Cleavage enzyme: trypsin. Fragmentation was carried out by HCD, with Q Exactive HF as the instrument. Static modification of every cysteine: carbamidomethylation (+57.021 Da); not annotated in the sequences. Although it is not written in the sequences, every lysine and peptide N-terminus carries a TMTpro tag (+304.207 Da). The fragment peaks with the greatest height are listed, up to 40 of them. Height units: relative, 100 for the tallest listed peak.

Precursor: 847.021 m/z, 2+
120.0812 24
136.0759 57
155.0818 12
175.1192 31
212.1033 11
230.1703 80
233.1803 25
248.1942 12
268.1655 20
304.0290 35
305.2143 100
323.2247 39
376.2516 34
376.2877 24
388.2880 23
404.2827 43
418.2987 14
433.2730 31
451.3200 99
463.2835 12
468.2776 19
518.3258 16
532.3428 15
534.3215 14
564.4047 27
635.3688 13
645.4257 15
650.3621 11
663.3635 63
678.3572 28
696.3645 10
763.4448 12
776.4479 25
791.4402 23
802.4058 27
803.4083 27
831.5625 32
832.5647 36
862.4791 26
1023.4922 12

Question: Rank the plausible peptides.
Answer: {"VNCLAPGLIK": "98%"}

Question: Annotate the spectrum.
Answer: 451.32 (y1), 564.40 (y2), 831.56 (y5), 404.28 (b1), 518.33 (b2), 678.36 (b3), 791.44 (b4), 862.48 (b5), 376.29 (a1), 650.36 (a3), 763.44 (a4), 268.17 (internal-PGL), 305.21 (tag ion)